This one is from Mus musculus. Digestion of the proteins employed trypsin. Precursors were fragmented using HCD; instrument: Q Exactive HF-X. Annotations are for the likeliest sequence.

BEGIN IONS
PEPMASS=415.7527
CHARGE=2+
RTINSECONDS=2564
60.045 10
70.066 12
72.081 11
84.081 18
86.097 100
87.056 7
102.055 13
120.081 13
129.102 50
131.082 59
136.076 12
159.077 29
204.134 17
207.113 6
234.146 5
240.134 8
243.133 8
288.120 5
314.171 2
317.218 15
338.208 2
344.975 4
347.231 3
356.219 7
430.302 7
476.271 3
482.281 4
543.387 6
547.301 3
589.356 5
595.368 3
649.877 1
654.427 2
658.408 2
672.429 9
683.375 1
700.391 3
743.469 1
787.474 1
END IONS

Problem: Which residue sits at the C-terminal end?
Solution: That is lysine (K).

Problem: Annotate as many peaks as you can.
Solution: y2 204.134, y3 317.218, y4 430.302, y5 543.387, y6 672.429, y7 743.469, b2 159.077, b3 288.120, y1-H2O 129.102, a1 60.045, a2 131.082, int(EL) 243.133, int(AEL) 314.171, int(ELL-H2O) 338.208, int(ELL) 356.219, immonium K-NH3 84.081, immonium L/I 86.097, immonium E 102.055

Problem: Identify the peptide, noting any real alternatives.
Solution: SAELLLGK
Assignment confidence: high, 99%

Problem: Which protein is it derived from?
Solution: Lysine-specific demethylase 3B (Kdm3b, Q6ZPY7), residues 853 to 860.

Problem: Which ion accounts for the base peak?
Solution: That peak, m/z 86.097, is immonium L/I: the immonium ion of leucine or isoleucine.